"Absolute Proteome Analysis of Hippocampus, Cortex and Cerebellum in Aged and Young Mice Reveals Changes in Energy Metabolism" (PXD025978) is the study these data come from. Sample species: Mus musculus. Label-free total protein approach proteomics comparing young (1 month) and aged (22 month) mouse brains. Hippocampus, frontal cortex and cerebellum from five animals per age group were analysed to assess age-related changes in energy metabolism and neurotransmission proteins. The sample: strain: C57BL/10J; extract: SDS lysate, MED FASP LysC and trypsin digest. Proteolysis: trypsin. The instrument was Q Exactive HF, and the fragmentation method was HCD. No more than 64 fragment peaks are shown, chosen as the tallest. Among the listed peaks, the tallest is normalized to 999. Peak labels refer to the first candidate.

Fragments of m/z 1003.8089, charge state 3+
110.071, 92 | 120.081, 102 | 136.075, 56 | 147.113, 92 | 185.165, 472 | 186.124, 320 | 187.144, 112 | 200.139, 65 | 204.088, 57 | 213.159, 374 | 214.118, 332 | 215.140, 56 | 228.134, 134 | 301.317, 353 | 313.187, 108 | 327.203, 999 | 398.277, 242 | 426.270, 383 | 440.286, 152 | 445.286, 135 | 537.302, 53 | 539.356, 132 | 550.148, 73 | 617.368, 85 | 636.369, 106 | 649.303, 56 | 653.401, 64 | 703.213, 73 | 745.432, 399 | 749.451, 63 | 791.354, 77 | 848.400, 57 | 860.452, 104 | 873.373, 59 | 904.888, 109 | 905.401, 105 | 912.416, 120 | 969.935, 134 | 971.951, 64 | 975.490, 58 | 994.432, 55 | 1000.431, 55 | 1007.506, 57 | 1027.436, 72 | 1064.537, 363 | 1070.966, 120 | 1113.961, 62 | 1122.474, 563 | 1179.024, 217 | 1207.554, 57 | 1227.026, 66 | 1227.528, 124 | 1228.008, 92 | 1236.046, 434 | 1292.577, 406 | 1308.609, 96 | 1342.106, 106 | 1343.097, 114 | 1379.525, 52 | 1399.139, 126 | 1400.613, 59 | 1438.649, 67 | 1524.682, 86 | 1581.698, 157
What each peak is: y1+ (147.113), y4+ (445.286), y6+ (617.368), y8+ (745.432), y9+ (860.452), y11+ (1064.537), y13+ (1308.609), y15+ (1524.682), y16+ (1581.698), y16++ (791.354), y18++ (912.416), y19++ (969.935), y20++ (1027.436), y21++ (1070.966), y22++ (1122.474), y23++ (1179.024), y24++ (1236.046), y25++ (1292.577), y26++ (1342.106), y27++ (1399.139), b2+ (213.159), b3+ (327.203), b4+ (426.270), b5+ (539.356), b6+ (653.401), y22-NH3++ (1113.961), y24-H2O++ (1227.026), y24-NH3++ (1227.528), b6-NH3+ (636.369), b7-NH3+ (749.451), a2+ (185.165), a4+ (398.277), internal VN-CO (186.124), internal LN-CO (200.139), internal VN (214.118), internal LN (228.134), internal VNV (313.187), internal VLNI (440.286), immonium F (120.081)
Likeliest peptide: LVNVLNICSDDELGSEEDGFDGATAAARK
Estimated confidence: 99%
Other candidates: -
Elemental formula: C125H201N35O49S
Theoretical neutral mass: 3008.4033 Da
Share of listed intensity explained: 80%
Protein's organism: Mus musculus
Neutral mass: 3008.405 Da
Termini: one end was not made by the enzyme
Order not fixed by the main ion series: L1-V2, E12-L13, S15-E16, E17-D18, G19-F20, G22-A23, T24-A25, A26-R28